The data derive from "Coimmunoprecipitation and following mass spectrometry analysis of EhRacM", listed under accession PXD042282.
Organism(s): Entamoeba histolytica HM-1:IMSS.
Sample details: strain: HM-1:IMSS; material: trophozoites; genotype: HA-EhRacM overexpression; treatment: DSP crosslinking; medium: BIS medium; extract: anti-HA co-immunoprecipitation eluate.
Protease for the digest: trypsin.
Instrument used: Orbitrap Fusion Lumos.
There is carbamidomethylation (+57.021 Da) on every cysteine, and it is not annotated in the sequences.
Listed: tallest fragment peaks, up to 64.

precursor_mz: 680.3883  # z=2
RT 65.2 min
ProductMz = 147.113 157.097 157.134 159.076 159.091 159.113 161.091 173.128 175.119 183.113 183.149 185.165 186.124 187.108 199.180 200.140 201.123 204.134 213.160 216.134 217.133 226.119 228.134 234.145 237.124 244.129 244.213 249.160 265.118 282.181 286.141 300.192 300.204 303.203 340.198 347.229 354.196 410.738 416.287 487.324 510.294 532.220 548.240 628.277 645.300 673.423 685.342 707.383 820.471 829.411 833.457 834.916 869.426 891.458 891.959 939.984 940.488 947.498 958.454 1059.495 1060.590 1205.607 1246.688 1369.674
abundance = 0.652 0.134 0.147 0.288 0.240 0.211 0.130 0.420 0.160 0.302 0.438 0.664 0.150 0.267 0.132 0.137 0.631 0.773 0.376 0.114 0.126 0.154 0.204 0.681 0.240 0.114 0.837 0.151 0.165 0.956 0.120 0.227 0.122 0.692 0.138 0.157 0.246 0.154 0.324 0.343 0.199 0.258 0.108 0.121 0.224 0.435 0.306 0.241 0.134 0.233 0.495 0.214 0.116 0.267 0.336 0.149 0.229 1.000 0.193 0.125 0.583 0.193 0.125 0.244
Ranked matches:
  LSVLNCSVAIVGK - 99%
Modifications: only the fixed ones
Molecular formula: C59H106N16O18S
Theoretical neutral mass: 1358.7592 Da
Matched intensity: 53%
Backbone bonds with an ion: 11 of 12
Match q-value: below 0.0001
From protein: Proteasome alpha subunit, putative (EHI_086080, C4M363)
Location: 205-217
Explained peaks:
  147.113 y1
  204.134 y2
  303.203 y3
  416.287 y4
  487.324 y5
  673.423 y7
  833.457 y8
  947.498 y9
  1060.590 y10
  1246.688 y12
  201.123 b2
  300.192 b3
  186.124 y2-H2O
  187.108 y2-NH3
  183.113 b2-H2O
  282.181 b3-H2O
  510.294 b5-NH3
  173.128 a2
  157.097 internal-VG
  185.165 internal-VL-CO
  200.140 internal-LN-CO
  213.160 internal-VL
  228.134 internal-LN